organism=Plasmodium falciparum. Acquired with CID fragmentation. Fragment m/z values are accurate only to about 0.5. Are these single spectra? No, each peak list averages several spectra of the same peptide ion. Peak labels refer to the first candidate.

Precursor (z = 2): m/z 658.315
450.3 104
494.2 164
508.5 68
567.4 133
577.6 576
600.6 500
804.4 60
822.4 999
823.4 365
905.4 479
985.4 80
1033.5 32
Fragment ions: 450.3 -> y3, 822.4 -> y6, 494.2 -> b4, 804.4 -> y6-H2O, 905.4 -> y7-H3PO4, 1033.5 -> y8-H3PO4, 985.4 -> y7-H2O or a8, 823.4 -> y6 isotope
Peptide candidates: {"IAKT[Phospho]PQM[Oxidation]FQR": 0.90}
Calculated mass: 1314.6156 Da
Order not shown by the fragments: I1-T4, P5-M7, F8-R10